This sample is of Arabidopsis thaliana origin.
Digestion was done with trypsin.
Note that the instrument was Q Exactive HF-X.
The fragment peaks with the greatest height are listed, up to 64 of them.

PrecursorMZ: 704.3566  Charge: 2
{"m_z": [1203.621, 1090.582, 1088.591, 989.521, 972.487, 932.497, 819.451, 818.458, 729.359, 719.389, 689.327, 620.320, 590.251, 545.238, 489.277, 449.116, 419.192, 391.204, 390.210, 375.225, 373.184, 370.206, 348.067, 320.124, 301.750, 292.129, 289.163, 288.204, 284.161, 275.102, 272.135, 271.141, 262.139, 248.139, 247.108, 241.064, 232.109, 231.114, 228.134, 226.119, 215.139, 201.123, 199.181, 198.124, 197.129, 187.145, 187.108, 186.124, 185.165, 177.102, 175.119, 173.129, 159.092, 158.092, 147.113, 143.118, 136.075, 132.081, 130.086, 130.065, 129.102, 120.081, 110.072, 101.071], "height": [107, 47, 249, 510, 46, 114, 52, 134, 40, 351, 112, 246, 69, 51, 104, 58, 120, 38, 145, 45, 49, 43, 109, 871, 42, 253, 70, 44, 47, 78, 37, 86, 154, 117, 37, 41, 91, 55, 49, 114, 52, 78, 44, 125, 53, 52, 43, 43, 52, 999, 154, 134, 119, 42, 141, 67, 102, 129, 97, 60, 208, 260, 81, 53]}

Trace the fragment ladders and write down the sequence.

Given a precursor m/z of 704.3566 and a charge of 2+, the neutral mass equals 1406.699 Da.

y series (read from the C-terminus; start 19.018, water plus a proton):
y1 175.119: +156.101 = R
y? 289.163: +114.044 = tentatively N, or G + G
y? 390.210: +101.047 = T
y? 489.277: +99.067 = V
y? 620.320: +131.043 = M
y? 719.389: +99.069 = V
y? 818.458: +99.069 = V
y? 932.497: +114.039 = N
y? 989.521: +57.024 = G
y? 1088.591: +99.070 = V
y? 1203.621: +115.030 = D
From the final y ion to the whole peptide (MH+): 204.08 = F with the terminal +57.02

Here is the b series, read from the N-terminus and starting from a proton (1.007):
b? 320.124: +319.117 = an unassigned stretch
b? 419.192: +99.068 = V
b? 689.327: +270.135 = possibly N + R

These steps get as far as [+57.0215]-FDVGNVVMVT{114.044}R, leaving the gaps open.

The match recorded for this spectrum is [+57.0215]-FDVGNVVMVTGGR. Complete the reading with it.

GG weighs 114.043, for the gap of 114.044.
Whole peptide: calculated 1406.698 Da, measured 1406.699.

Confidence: high, 90%
Marked peaks:
mz,ion
120.081,imm F
158.092,y1-NH3
173.129,int. VT-CO
175.119,y1
177.102,a1
201.123,int. VT
271.141,int. VGN
272.135,y3-NH3
289.163,y3
292.129,a2
320.124,b2
370.206,int. VGNV
373.184,y4-NH3
390.210,y4
419.192,b3
489.277,y5
620.320,y6
689.327,b6
719.389,y7
818.458,y8
932.497,y9
972.487,y10-NH3
989.521,y10
1088.591,y11
1203.621,y12